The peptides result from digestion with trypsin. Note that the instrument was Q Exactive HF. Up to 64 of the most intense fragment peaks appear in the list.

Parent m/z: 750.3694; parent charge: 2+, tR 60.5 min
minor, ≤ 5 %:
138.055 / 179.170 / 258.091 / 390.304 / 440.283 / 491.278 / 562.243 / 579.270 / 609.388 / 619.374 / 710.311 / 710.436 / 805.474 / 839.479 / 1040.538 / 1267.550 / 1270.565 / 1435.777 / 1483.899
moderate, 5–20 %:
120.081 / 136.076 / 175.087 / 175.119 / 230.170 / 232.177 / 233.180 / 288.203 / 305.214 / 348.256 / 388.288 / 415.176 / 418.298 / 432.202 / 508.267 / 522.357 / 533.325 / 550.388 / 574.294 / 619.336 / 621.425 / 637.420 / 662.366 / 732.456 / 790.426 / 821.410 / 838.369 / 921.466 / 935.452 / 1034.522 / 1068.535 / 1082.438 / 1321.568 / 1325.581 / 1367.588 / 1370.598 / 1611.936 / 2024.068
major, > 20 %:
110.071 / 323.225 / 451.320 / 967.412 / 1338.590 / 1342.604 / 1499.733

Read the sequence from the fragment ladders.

The neutral mass is 1498.724 Da for the 2+ precursor at m/z 750.3694.

y series, reading in from the C-terminus, initial value water plus a proton (19.018):
y1 175.119: +156.101 = R
y3 432.202: +257.083 = perhaps C(+57.02) + P, or E + Q (order unknown)
y4 579.270: +147.068 = F
y5 710.311: +131.041 = M
y6 838.369: +128.058 = Q
y7 967.412: +129.043 = E
y8 1082.438: +115.026 = D
Step from the final y ion to the whole peptide (MH+): 417.29 = L/I with the terminal +304.21

The b ions, taken from the N-terminus, build up from a proton (1.007):
b1 418.298: +417.291 = L/I with the terminal +304.21
b2 533.325: +115.027 = D
b3 662.366: +129.041 = E
b4 790.426: +128.060 = Q
b5 921.466: +131.040 = M
b6 1068.535: +147.069 = F
Whole peptide (MH+, less water) minus the last b ion: 413.19 = a gap (residues unknown)

Together the steps give [TMTpro]-LDEQMF[257.083 Da]R, with each open stretch written as its mass. Each L may be isoleucine.

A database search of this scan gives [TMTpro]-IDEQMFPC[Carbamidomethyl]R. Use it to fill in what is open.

Gap 257.083 -> PC[Carbamidomethyl] (257.083)
Whole peptide: calculated 1498.723 Da, measured 1498.724.

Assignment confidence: confident
Ions assigned: {"F immonium": 120.081, "y1+": 175.119, "intact tag": 305.214, "a1+": 390.304, "y3-NH3+": 415.176, "b1+": 418.298, "y3+": 432.202, "b2+": 533.325, "y4-NH3+": 562.243, "y4+": 579.270, "b3+": 662.366, "y5+": 710.311, "b4+": 790.426, "y6+": 838.369, "b5+": 921.466, "y7+": 967.412, "a6+": 1040.538, "b6+": 1068.535, "y8+": 1082.438, "p+": 1499.733}